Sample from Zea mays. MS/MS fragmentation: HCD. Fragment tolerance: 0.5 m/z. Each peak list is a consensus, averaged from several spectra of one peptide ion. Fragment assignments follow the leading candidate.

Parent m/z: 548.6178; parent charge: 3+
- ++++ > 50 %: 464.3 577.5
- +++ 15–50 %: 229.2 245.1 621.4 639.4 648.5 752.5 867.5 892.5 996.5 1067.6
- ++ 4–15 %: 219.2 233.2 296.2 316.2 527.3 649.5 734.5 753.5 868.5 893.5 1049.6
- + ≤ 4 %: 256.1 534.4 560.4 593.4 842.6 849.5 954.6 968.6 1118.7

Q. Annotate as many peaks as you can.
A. 464.3 [y4] | 577.5 [y5] | 648.5 [y6] | 892.5 [y8] | 1118.7 [y10] | 296.2 [b3] | 639.4 [b6] | 752.5 [b7] | 867.5 [b8] | 996.5 [b9] | 1067.6 [b10] | 534.4 [b10^2] | 229.2 [y2-NH3] | 621.4 [b6-H2O] | 734.5 [b7-H2O] | 849.5 [b8-H2O] | 1049.6 [b10-H2O] | 649.5 [y6+i] | 753.5 [b7+i] | 868.5 [b8+i] | 893.5 [y8+i]

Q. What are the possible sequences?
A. THGETILDEAIAFAR
Certainty: almost certain
Also possible: none found

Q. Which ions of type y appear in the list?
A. y4, y5, y6, y8 and y10.

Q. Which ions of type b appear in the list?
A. b3, b6, b7, b8, b9 and b10.

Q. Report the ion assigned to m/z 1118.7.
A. The peak at m/z 1118.7 comes from y10, that is, the last 10 residues (ILDEAIAFAR), charge 1+.